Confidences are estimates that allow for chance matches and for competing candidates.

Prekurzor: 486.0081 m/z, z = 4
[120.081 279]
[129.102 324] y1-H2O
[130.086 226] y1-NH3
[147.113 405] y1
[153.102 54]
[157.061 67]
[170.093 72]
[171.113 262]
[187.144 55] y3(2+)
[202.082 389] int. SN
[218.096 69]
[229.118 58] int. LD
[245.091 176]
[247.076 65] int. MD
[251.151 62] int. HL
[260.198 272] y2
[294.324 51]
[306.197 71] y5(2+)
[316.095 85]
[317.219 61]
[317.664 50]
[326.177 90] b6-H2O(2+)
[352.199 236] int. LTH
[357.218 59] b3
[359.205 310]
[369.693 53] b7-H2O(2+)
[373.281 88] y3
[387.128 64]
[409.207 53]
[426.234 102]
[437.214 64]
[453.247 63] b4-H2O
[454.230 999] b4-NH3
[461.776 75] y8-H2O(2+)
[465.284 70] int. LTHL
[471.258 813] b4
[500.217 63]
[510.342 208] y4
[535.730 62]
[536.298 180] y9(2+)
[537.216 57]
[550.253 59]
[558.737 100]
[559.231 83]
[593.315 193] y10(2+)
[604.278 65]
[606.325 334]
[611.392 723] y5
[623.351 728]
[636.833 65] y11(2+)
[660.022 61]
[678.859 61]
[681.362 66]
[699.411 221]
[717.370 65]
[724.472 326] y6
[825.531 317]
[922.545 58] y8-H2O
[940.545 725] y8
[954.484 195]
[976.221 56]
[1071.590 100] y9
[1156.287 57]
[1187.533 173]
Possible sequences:
1) KLDNPTSNMDTLTHLLK (confidence 99%)
Intensity explained: 60% | Bonds covered: 12 of 16 | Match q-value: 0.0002 | Neutral mass: 1940.003 Da | Residues the ladder does not order: K1-D3, P5-T6, D10-T11

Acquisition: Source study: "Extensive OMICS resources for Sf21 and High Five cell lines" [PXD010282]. The study's record names Spodoptera frugiperda and Trichoplusia ni. The sample: strain: High Five; material: cells; extract: tryptic peptides, high pH reversed-phase prefractionated; method: MaxQuant Andromeda peak list, HCD FTMS. Digestion was done with trypsin. Peaks come from MaxQuant's processed lists, in which most multiply charged fragments are given as 1+.